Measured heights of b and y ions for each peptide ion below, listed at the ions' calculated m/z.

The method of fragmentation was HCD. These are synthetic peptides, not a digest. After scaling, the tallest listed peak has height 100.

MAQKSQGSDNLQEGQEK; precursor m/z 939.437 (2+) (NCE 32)
[147.113,12] y1;
[203.085,25] b2;
[276.155,21] y2;
[331.143,65] b3;
[404.214,8] y3;
[459.238,23] b4;
[461.235,85] y4;
[546.270,32] b5;
[590.278,51] y5;
[674.329,24] b6;
[718.337,35] y6;
[731.350,10] b7;
[774.368,47] y14^2+;
[831.421,21] y7;
[838.398,9] y15^2+;
[873.916,8] y16^2+;
[933.409,9] b9;
[945.464,41] y8;
[1047.452,7] b10;
[1060.491,22] y9;
[1147.523,25] y10;
[1160.536,6] b11;
[1204.544,85] y11;
[1288.595,8] b12;
[1332.603,16] y12;
[1419.635,100] y13;
[1474.659,5] b14;
[1547.730,22] y14

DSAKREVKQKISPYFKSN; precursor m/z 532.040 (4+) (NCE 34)
[133.061,31] y1;
[203.066,29] b2;
[220.093,20] y2;
[279.653,3] b5^2+;
[329.663,3] y5^2+;
[344.175,4] b6^2+;
[348.188,28] y3;
[378.190,100] y6^2+;
[390.891,14] b10^3+;
[393.709,3] b7^2+;
[421.706,19] y7^2+;
[428.586,48] b11^3+;
[447.250,2] y11^3+;
[457.597,61] b12^3+;
[457.756,9] b8^2+;
[480.273,4] y12^3+;
[489.947,11] b13^3+;
[495.256,43] y4;
[521.786,12] b9^2+;
[523.287,14] y13^3+;
[544.302,8] b14^3+;
[558.299,1] b5;
[575.321,2] y14^3+;
[585.833,20] b10^2+;
[593.325,4] b15^3+;
[606.325,1] y10^2+;
[618.019,3] y15^3+;
[636.023,4] b16^3+;
[641.699,6] y16^3+;
[642.375,16] b11^2+;
[658.320,17] y5;
[665.034,5] b17^3+;
[670.372,2] y11^2+;
[670.709,2] y17^3+;
[685.891,22] b12^2+;
[687.342,4] b6;
[755.372,22] y6;
[786.410,3] b7;
[815.949,4] b14^2+;
[842.404,10] y7;
[889.483,7] b15^2+;
[914.505,3] b8;
[1042.564,1] b9

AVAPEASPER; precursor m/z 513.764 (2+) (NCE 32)
[171.113,33] b2;
[175.119,4] y1;
[242.150,8] b3;
[393.193,100] y7^2+;
[401.214,7] y3;
[428.712,13] y8^2+;
[488.246,10] y4;
[559.283,33] y5;
[688.326,23] y6;
[785.379,51] y7;
[856.416,17] y8

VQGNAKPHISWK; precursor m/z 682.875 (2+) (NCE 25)
[147.113,11] y1;
[228.134,54] b2;
[285.156,8] b3;
[333.192,21] y2;
[399.199,7] b4;
[420.224,47] y3;
[470.236,21] b5;
[473.267,2] b9^2+;
[516.783,6] b10^2+;
[533.308,12] y4;
[540.801,3] y9^2+;
[569.312,66] y10^2+;
[598.331,15] b6;
[609.823,16] b11^2+;
[633.341,51] y11^2+;
[670.367,4] y5;
[767.420,100] y6;
[832.442,11] b8;
[895.515,22] y7;
[945.526,32] b9;
[966.552,16] y8;
[1032.558,23] b10;
[1080.595,8] y9;
[1137.616,85] y10;
[1218.638,8] b11

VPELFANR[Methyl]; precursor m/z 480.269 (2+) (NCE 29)
[189.135,4] y1;
[197.128,8] b2;
[303.178,3] y2;
[326.171,6] b3;
[374.215,10] y3;
[430.735,100] y7^2+;
[439.255,2] b4;
[521.283,30] y4;
[634.367,40] y5;
[763.410,37] y6;
[860.462,14] y7

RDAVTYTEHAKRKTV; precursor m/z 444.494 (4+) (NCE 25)
[118.086,1] y1;
[221.624,1] b4^2+;
[272.148,8] b5^2+;
[343.172,70] b3;
[357.209,3] y9^3+;
[411.563,12] y10^3+;
[420.264,11] y7^2+;
[442.241,66] b4;
[445.246,22] y11^3+;
[484.785,11] y8^2+;
[503.330,2] y4;
[535.309,79] y9^2+;
[543.289,23] b5;
[616.841,100] y10^2+;
[631.425,2] y5;
[667.365,92] y11^2+;
[702.462,4] y6;
[706.352,3] b6;
[839.521,2] y7

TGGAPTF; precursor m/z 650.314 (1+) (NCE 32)
[159.076,3] b2;
[166.086,5] y1;
[216.098,26] b3;
[267.134,25] y2;
[287.135,12] b4;
[364.187,100] y3;
[384.188,5] b5;
[485.235,3] b6

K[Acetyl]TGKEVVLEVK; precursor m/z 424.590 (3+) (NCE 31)
[147.113,82] y1;
[244.658,4] y4^2+;
[246.181,100] y2;
[272.160,31] b2;
[293.663,14] b5^2+;
[343.198,24] b6^2+;
[375.224,40] y3;
[392.732,5] b7^2+;
[457.277,16] b4;
[488.308,87] y4;
[500.806,4] y9^2+;
[513.795,32] b9^2+;
[551.329,17] y10^2+;
[586.320,61] b5;
[587.376,54] y5;
[685.388,66] b6;
[784.456,20] b7;
[815.487,17] y7

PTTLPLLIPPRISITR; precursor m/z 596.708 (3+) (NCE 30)
[175.119,4] y1;
[199.108,6] b2;
[300.155,9] b3;
[413.239,4] b4;
[470.290,5] y8^2+;
[526.832,2] y9^2+;
[583.374,3] y10^2+;
[600.379,20] b11^2+;
[639.916,3] y11^2+;
[688.443,100] y12^2+;
[744.985,12] y13^2+;
[795.509,35] y14^2+;
[846.033,25] y15^2+;
[939.573,1] y8

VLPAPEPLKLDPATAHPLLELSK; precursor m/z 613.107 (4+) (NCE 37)
[147.113,25] y1;
[213.160,35] b2;
[234.145,28] y2;
[347.229,16] y3;
[400.250,16] y7^2+;
[426.247,3] y12^3+;
[468.779,11] y8^2+;
[476.271,9] y4;
[544.982,6] y15^3+;
[554.822,6] y10^2+;
[589.356,11] y5;
[590.340,9] y11^2+;
[615.028,26] y17^3+;
[638.867,48] y12^2+;
[671.392,2] b13^2+;
[690.393,22] y19^3+;
[696.380,12] y13^2+;
[702.440,8] y6;
[714.072,7] y20^3+;
[746.423,4] y21^3+;
[752.922,13] y14^2+;
[799.492,100] y7;
[816.970,15] y15^2+;
[817.482,14] b8;
[873.512,4] y16^2+;
[922.038,23] y17^2+;
[936.551,17] y8;
[1007.588,8] y9;
[1035.086,4] y19^2+;
[1108.636,10] y10;
[1179.673,4] y11;
[1276.726,24] y12;
[1391.753,6] y13;
[1504.837,6] y14

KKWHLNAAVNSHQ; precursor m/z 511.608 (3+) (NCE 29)
[129.102,58] b2^2+;
[147.076,100] y1;
[257.197,3] b2;
[284.135,6] y2;
[347.213,11] b5^2+;
[371.167,3] y3;
[404.235,7] b6^2+;
[439.753,9] b7^2+;
[475.272,12] b8^2+;
[477.244,4] y9^2+;
[485.210,14] y4;
[524.806,8] b9^2+;
[545.773,4] y10^2+;
[580.335,5] b4;
[581.828,11] b10^2+;
[584.279,19] y5;
[625.344,13] b11^2+;
[655.316,14] y6;
[693.873,20] b12^2+;
[702.860,28] y12^2+;
[726.353,10] y7;
[840.396,7] y8

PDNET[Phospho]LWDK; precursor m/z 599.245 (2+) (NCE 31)
[147.113,72] y1;
[213.087,89] b2;
[262.140,100] y2;
[327.130,51] b3;
[448.219,83] y3;
[456.173,39] b4;
[561.303,50] y4;
[742.317,10] y5;
[985.403,54] y7;
[1051.377,4] b8;
[1100.430,47] y8

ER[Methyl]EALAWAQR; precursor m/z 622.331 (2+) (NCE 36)
[175.119,67] y1;
[300.167,11] b2;
[303.178,8] y2;
[374.215,15] y3;
[429.209,7] b3;
[435.727,4] b7^2+;
[557.809,89] y9^2+;
[560.294,26] y4;
[613.330,100] b5;
[631.331,44] y5;
[684.367,51] b6;
[744.415,27] y6;
[815.452,44] y7;
[870.447,32] b7;
[941.484,30] b8;
[944.495,65] y8;
[1069.542,23] b9